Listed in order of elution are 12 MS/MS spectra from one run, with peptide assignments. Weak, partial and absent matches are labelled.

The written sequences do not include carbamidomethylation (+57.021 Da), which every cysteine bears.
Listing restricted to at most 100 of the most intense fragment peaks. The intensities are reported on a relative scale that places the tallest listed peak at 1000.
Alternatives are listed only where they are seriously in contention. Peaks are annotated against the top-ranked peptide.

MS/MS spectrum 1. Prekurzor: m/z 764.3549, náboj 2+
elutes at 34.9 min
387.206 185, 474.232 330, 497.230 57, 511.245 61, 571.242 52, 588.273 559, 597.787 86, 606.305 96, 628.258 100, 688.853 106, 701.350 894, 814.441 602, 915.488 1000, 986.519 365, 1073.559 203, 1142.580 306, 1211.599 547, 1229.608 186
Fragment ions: 474.232 is y4 | 588.273 is y5 | 701.350 is y6 | 814.441 is y7 | 915.488 is y8 | 986.519 is y9 | 1073.559 is y10 | 571.242 is y5-NH3 | 1142.580 is y11-H3PO4 | 1229.608 is y12-H3PO4
Leading candidate: LSSS(ph)SATLLNSPDR
Confidence in the match: favoured, 70%
Could also be: LSS(ph)SSATLLNSPDR (outside chance, 20%); LS(ph)SSSATLLNSPDR (outside chance, 5%)
Protein match: Ensconsin (MAP7, Q14244)

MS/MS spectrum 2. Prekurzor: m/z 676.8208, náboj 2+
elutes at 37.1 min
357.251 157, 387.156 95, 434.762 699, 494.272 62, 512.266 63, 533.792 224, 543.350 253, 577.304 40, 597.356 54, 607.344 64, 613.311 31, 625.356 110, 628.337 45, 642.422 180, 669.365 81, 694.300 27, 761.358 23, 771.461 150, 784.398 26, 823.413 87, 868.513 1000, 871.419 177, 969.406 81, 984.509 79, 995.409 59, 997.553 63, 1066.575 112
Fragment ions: 357.251 is y3 | 543.350 is y5 | 642.422 is y6 | 771.461 is y7 | 868.513 is y8 | 434.762 is y8²⁺ | 997.553 is y9 | 1066.575 is y10-H3PO4 | 533.792 is y10-H3PO4²⁺ | 577.304 is y11-H3PO4²⁺ | 387.156 is b4-H3PO4 | 625.356 is int(PEVSVL)
Leading candidate: TSS(ph)EPEVSVLPK
Confidence in the match: probable, 90%
Protein match: PML-RARA-regulated adapter molecule 1 (PRAM1, Q96QH2)

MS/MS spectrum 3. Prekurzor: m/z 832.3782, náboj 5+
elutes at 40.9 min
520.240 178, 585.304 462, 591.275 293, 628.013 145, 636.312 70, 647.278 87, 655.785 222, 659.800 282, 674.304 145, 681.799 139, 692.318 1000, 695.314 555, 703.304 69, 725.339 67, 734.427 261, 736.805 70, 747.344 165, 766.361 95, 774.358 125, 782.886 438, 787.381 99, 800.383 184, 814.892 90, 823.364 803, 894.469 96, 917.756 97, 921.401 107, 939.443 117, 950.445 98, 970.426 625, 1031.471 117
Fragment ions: 520.240 is y4 | 591.275 is y5 | 692.318 is y6 | 823.364 is y7 | 970.426 is y8 | 655.785 is y11²⁺ | 674.304 is y6-H2O | 647.278 is y11-NH3²⁺ | 766.361 is b8-NH3
Leading candidate: KPSGLNGEASKSQEMVHLVNKESSET(ph)PDQFMTADETR
Confidence in the match: outside chance, 15%
Could also be: KPS(ph)GLNGEASKSQEMVHLVNKESSETPDQFMTADETR (outside chance, 10%); KPSGLNGEASKS(ph)QEMVHLVNKESSETPDQFMTADETR (outside chance, 10%); KPSGLNGEAS(ph)KSQEMVHLVNKESSETPDQFMTADETR (outside chance, 10%); something else (uncertain, 55%)

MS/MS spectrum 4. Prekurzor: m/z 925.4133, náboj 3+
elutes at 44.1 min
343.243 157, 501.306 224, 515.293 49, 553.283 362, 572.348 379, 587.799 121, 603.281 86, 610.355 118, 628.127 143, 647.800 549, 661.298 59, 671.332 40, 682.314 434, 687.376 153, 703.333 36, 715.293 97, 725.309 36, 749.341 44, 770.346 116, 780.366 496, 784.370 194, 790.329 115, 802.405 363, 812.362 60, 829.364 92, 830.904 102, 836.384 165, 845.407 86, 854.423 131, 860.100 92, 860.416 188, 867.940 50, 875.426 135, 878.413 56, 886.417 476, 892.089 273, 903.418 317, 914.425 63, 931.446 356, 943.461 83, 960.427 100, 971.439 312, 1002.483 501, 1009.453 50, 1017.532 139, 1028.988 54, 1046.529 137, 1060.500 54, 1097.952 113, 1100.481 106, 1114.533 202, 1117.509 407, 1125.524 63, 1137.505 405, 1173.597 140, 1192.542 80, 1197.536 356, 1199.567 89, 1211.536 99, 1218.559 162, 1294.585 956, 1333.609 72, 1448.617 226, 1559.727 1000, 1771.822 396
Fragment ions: none made
Leading candidate: not identified

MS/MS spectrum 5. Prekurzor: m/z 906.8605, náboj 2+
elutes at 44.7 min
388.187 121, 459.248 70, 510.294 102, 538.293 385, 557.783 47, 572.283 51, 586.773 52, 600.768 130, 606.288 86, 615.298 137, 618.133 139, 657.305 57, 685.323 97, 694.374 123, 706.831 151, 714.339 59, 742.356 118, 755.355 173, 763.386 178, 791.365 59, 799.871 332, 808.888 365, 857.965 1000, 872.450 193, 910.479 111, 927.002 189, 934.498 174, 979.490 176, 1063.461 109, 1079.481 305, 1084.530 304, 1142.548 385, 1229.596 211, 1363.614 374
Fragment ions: 538.293 is b4 | 763.386 is b6 | 910.479 is b7 | 388.187 is y5-H3PO4 | 979.490 is b8-H3PO4 | 1142.548 is b9-H3PO4 | 1229.596 is b10-H3PO4 | 615.298 is b10-H3PO4²⁺ | 510.294 is a4
Leading candidate: RPHFPQFS(ph)YSAS(ph)GTA
Confidence in the match: uncertain, 40%
Could also be: RPHFPQFS(ph)YSASGT(ph)A (outside chance, 35%); RPHFPQFSYS(ph)AS(ph)GTA (outside chance, 5%); something else (outside chance, 20%)

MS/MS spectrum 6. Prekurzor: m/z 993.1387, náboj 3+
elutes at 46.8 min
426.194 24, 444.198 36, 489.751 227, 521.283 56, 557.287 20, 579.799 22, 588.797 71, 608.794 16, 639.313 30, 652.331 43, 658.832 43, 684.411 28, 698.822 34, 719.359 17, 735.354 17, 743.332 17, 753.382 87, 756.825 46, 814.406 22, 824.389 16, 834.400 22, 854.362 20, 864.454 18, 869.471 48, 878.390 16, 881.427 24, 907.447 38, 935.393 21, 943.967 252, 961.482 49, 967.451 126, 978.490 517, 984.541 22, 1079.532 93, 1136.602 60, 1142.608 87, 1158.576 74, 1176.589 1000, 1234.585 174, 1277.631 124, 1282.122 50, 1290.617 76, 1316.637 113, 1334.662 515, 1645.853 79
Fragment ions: 521.283 is y5 | 652.331 is y6 | 753.382 is y7 | 881.427 is y8 | 978.490 is y9 | 489.751 is y9²⁺ | 1079.532 is y10 | 1176.589 is y11 | 588.797 is y11²⁺ | 1277.631 is y12 | 639.313 is y12²⁺ | 1334.662 is y13 | 1645.853 is y16 | 967.451 is b9 | 961.482 is y9-NH3 | 1158.576 is y11-H2O | 579.799 is y11-H2O²⁺ | 1316.637 is y13-H2O | 658.832 is y13-H2O²⁺ | 814.406 is y16-H2O²⁺ | 1290.617 is y25-H3PO4²⁺ | 869.471 is b9-H3PO4 | 1234.585 is b12-H3PO4 | 756.825 is b14-H2O²⁺
Leading candidate: LSVGS(ph)VTSRPST(ph)PTLGTPTPQTMSVSTK
Confidence in the match: outside chance, 30%
Could also be: LSVGS(ph)VTSRPS(ph)TPTLGTPTPQTMSVSTK (outside chance, 15%); LSVGSVTS(ph)RPST(ph)PTLGTPTPQTMSVSTK (outside chance, 10%); LSVGSVT(ph)SRPST(ph)PTLGTPTPQTMSVSTK (outside chance, 10%); something else (outside chance, 35%)

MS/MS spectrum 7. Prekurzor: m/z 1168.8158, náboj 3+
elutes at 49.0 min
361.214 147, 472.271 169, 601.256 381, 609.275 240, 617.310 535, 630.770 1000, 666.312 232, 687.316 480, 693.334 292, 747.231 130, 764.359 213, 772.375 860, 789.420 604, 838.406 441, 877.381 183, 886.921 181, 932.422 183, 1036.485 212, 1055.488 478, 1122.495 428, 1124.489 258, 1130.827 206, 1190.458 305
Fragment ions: none made
Leading candidate: no confident match

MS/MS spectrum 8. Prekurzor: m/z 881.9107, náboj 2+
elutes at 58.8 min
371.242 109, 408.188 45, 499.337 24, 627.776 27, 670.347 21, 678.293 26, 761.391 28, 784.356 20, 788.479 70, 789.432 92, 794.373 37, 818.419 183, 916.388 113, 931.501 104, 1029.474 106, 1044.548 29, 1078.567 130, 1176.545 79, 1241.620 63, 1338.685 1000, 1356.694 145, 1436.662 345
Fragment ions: 371.242 is y3 | 916.388 is y8 | 1029.474 is y9 | 1176.545 is y10 | 1436.662 is y12 | 761.391 is y7-H3PO4 | 818.419 is y8-H3PO4 | 931.501 is y9-H3PO4 | 1078.567 is y10-H3PO4 | 1241.620 is y11-H3PO4 | 1338.685 is y12-H3PO4 | 408.188 is int(PYF)
Leading candidate: SPAAPYFLGSSFS(ph)PVR
Confidence in the match: uncertain, 60%
Could also be: SPAAPYFLGSS(ph)FSPVR (outside chance, 15%); SPAAPYFLGS(ph)SFSPVR (outside chance, 15%)
Protein match: Wee1-like protein kinase (WEE1, P30291)

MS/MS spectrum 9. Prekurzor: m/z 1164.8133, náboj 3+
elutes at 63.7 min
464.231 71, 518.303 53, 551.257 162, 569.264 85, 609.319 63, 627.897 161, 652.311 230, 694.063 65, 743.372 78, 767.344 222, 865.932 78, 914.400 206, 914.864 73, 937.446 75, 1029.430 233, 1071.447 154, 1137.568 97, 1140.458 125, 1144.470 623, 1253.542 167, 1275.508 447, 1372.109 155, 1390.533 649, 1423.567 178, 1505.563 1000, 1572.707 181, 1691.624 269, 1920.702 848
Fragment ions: 464.231 is y4 | 551.257 is y5 | 652.311 is y6 | 767.344 is y7 | 914.400 is y8 | 1029.430 is y9 | 1144.470 is y10 | 1275.508 is y11 | 1390.533 is y12 | 1505.563 is y13 | 1691.624 is y14 | 1920.702 is y16 | 518.303 is b4 | 1071.447 is b9 | 1572.707 is b14 | 1140.458 is b10-H2O | 1253.542 is b11-H2O
Leading candidate: KLEFSSS(ph)PDSLSTINDWDDMDDFDTSETSK
Confidence in the match: uncertain, 60%
Could also be: KLEFSS(ph)SPDSLSTINDWDDMDDFDTSETSK (outside chance, 15%); KLEFS(ph)SSPDSLSTINDWDDMDDFDTSETSK (outside chance, 10%)
Protein match: RecQ-like DNA helicase BLM (BLM, P54132)

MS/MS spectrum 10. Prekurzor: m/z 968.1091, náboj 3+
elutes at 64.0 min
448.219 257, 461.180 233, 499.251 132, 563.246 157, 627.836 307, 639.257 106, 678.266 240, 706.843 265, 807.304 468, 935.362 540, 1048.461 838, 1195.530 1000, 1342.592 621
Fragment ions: 448.219 is y4 | 563.246 is y5 | 678.266 is y6 | 807.304 is y7 | 935.362 is y8 | 1048.461 is y9 | 1195.530 is y10 | 1342.592 is y11 | 461.180 is int(PS(ph)PV) | 499.251 is int(PSSVQ)
Leading candidate: ALTQPS(ph)PVSTPSSVQFFLQEDDSADR
Confidence in the match: outside chance, 35%
Could also be: ALTQPSPVST(ph)PSSVQFFLQEDDSADR (outside chance, 20%); ALTQPSPVS(ph)TPSSVQFFLQEDDSADR (outside chance, 10%); ALTQPSPVSTPSS(ph)VQFFLQEDDSADR (outside chance, 10%); something else (outside chance, 25%)

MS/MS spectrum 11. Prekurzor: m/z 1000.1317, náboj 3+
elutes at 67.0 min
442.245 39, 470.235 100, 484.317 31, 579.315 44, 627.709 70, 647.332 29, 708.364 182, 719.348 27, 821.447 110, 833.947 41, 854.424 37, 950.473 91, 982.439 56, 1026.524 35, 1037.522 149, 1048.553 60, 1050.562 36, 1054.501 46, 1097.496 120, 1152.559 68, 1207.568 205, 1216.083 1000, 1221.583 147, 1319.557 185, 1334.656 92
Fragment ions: 579.315 is y4 | 708.364 is y5 | 821.447 is y6 | 1037.522 is y8 | 1152.559 is y9 | 1319.557 is y10 | 470.235 is b4 | 1050.562 is b10 | 1221.583 is y10-H3PO4 | 1334.656 is y11-H3PO4 | 1216.083 is y22-H3PO4²⁺ | 442.245 is a4
Leading candidate: ICPVPPVSTVTGDENIS(ph)DSEIEQYLR
Confidence in the match: probable, 90%
Protein match: Transcription factor IIIB 50 kDa subunit (BRF2, Q9HAW0)

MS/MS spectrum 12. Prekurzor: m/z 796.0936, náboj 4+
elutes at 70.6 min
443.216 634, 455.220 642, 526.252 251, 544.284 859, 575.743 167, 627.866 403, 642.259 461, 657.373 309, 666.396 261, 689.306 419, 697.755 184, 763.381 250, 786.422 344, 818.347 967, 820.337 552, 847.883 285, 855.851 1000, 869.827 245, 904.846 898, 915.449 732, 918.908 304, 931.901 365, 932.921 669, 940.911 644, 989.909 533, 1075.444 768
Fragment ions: none made
Leading candidate: unidentified

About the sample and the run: The sample was prepared from Homo sapiens. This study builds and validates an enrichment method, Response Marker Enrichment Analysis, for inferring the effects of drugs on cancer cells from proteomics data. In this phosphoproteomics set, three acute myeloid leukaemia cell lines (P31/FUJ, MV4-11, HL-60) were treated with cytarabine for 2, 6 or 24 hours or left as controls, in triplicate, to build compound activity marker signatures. Recorded for this sample: strain: P31/FUJ; material: acute myeloid leukaemia cell line cells; health: acute myeloid leukaemia; treatment: cytarabine; dose: 2 µM; time: 6 h; extract: phosphopeptide enrichment (TiO2). The peptides come from proteins digested with trypsin. Instrument for these spectra: Q Exactive.